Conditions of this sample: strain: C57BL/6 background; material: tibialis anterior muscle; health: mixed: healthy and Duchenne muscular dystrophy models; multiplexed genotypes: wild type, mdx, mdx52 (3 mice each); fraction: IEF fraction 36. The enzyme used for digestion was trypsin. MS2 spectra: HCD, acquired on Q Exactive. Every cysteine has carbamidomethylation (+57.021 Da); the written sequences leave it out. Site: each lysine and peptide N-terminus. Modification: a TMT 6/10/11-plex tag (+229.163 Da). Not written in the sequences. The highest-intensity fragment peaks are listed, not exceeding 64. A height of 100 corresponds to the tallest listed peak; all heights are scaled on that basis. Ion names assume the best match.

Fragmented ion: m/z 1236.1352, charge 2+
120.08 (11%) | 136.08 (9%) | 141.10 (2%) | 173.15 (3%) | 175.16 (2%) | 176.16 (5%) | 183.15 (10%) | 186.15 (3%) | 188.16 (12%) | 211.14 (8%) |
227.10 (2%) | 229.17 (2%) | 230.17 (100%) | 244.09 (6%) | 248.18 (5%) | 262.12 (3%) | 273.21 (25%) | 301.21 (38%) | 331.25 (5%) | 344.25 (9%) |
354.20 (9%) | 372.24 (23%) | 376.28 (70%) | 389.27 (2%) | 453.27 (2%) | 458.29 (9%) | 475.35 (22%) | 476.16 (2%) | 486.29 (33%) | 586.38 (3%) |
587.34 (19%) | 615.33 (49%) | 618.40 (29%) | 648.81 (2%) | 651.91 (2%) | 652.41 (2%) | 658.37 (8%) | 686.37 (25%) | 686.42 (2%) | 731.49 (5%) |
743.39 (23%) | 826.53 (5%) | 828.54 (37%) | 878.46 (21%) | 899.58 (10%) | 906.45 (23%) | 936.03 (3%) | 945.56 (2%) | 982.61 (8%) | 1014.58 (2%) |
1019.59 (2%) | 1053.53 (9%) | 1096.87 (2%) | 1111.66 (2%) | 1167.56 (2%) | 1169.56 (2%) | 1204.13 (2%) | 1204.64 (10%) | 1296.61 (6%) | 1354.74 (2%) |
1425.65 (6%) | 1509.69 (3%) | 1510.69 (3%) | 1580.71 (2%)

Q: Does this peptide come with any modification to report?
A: Yes, as follows: oxidation on M12 and methylation on E16.

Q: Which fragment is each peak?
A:
| m/z | ion |
|---|---|
| 376.28 | y1 +K |
| 475.35 | y2 +V |
| 618.40 | y3 +E[Methyl] |
| 731.49 | y4 +I |
| 828.54 | y5 +P |
| 899.58 | y6 +A |
| 301.21 | b1 +A |
| 372.24 | b2 +A |
| 486.29 | b3 +N |
| 615.33 | b4 +E |
| 686.37 | b5 +A |
| 743.39 | b6 +G |
| 906.45 | b7 +Y |
| 1053.53 | b8 +F |
| 1167.56 | b9 +N |
| 1296.61 | b10 +E |
| 1425.65 | b11 +E |
| 982.61 | y7-CH4SO |
| 1111.66 | y8-CH4SO |
| 1354.74 | y10-CH4SO |
| 273.21 | a1 |
| 344.25 | a2 |
| 458.29 | a3 |
| 587.34 | a4 |
| 658.37 | a5 |
| 878.46 | a7 |
| 1204.13 | parent-CH4SO++ |
| 183.15 | int. PI-CO |
| 211.14 | int. PI |
| 244.09 | int. NE |
| 262.12 | int. FN |
| 354.20 | int. PIE[Methyl] |
| 453.27 | int. PIE[Methyl]V |
| 120.08 | imm(F) |
| 136.08 | imm(Y) |
| 230.17 | tag ion |

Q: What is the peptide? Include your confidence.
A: AANEAGYFNEEM[Oxidation]APIE[Methyl]VK (90%)

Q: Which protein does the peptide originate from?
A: 3-ketoacyl-CoA thiolase, mitochondrial (Acaa2, Q8BWT1), residues 192 to 209.

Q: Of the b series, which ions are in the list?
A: b1, b2, b3, b4, b5, b6, b7, b8, b9, b10 and b11.

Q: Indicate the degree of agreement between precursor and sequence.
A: Theoretical m/z 1236.1301; mass error +4.2 ppm.

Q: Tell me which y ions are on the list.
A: y1, y2, y3, y4, y5 and y6.